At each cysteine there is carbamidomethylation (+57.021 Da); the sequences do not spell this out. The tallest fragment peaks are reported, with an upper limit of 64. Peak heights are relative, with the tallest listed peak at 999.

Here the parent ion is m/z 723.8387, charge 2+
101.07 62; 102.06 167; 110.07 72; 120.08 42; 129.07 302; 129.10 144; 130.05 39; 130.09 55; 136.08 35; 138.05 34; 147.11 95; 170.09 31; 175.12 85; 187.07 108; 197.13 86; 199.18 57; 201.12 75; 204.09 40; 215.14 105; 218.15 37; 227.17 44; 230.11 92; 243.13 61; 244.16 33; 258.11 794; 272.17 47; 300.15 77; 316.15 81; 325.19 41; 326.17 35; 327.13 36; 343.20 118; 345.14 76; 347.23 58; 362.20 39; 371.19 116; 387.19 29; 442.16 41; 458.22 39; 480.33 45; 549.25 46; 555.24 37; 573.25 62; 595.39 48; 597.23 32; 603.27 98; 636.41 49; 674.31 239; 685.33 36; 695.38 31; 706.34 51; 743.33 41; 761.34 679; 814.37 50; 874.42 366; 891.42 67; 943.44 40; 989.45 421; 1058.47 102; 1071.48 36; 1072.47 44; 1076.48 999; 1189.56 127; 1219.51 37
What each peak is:
101.07,a2+
102.06,imm. E
129.07,b2+
129.10,y1-H2O+
130.09,y1-NH3+
147.11,y1+
187.07,internal-GE
201.12,y2-NH3+
215.14,internal-EI-CO
218.15,y2+
230.11,a3+
243.13,internal-EI
258.11,b3+
300.15,internal-GEI
316.15,internal-ISD
343.20,a4+
362.20,y4+
371.19,b4+
387.19,internal-GEIS
458.22,b5+
555.24,b6-H2O+
573.25,b6+
603.27,y7+
674.31,y8+
743.33,y9-H2O+
761.34,y9+
874.42,y10+
989.45,y11+
1058.47,y12-H2O+
1076.48,y12+
1189.56,y13+
Possible sequences:
- AGEISDLSAN(-nh3)SGGSAK (prob. 0.70)
- other (prob. 0.30)

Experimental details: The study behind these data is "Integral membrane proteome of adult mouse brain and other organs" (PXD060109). Organism: Mus musculus. Experimental condition: genotype: wild type; material: kidney; extract: integral membrane fraction (carbonate-extracted); time: adult. Cleaved with trypsin.